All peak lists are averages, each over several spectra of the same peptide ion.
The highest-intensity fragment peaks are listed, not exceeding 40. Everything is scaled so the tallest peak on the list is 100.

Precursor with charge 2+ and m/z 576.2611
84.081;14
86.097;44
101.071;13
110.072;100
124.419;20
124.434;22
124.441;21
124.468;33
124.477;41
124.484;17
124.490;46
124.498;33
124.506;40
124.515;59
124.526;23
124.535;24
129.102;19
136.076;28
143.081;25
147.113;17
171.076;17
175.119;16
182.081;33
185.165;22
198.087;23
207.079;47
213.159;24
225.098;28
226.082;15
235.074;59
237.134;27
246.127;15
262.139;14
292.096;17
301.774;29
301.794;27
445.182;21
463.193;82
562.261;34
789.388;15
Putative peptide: M[+15.9949]SGANIVHSGY, high
Mods: oxidation on M1; Formula: C48H74N14O17S
What each peak is: imm. L/I (86.097); imm. H (110.072); imm. Y (136.076); b2-CH4SO (171.076); y1 (182.081); a2 (207.079); b2 (235.074); b3 (292.096); y4-H2O (445.182); y4 (463.193); y5 (562.261); y7 (789.388)

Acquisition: Sample organism: Escherichia coli. Peptides were fragmented with HCD.